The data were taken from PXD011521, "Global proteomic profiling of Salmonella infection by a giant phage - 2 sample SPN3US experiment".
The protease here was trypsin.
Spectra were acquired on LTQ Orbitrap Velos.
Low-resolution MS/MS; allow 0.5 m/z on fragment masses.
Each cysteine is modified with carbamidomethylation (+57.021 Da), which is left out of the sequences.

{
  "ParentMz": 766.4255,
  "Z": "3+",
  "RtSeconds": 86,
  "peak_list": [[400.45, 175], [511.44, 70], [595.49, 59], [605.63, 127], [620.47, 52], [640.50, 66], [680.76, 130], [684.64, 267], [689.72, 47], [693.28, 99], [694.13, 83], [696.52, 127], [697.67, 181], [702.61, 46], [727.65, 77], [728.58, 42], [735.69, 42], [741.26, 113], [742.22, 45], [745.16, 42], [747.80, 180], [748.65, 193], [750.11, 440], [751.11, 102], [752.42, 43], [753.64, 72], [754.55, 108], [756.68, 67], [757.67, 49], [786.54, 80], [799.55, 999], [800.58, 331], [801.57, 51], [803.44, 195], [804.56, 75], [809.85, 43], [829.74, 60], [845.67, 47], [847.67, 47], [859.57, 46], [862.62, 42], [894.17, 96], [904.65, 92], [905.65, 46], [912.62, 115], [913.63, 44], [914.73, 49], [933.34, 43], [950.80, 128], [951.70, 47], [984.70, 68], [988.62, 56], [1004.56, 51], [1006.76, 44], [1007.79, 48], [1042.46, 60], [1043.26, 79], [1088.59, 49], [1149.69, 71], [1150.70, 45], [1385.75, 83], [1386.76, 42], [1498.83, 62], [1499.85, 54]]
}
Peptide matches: {"AVLNLEYTPSPSLLPVQSQLK": "99%"}
Formula: C105H173N25O32; Monoisotopic mass: 2296.2678 Da; Precursor mass error: -5.7 ppm; Matched intensity: 65%; Cleavages seen: 9 of 20; Neutral mass: 2296.255 Da; Residues whose order the peaks leave open: A1-N4, P9-S10, P11-L13, V16-K21
Marked peaks: y6 702.61, y7 +P 799.55, y7++ 400.45, y8 +L 912.62, y11++ +PSL 605.63, y13++ +PS 697.67, y14++ +T 747.80, y15++ +Y 829.74, y16++ +E 894.17, y17++ +L 950.80, b5 511.44, b6 +E 640.50, b7 +Y 803.44, b8 +T 904.65, b10 +PS 1088.59, b13 +PSL 1385.75, b13++ 693.28, b14 +L 1498.83, b14++ 750.11, b7-NH3 786.54, b13-H2O++ 684.64, b14-H2O++ 741.26, y7 isotope 800.58, b7 isotope 804.56, b8 isotope 905.65, y8 isotope 913.63, b13 isotope 1386.76, b14 isotope 1499.85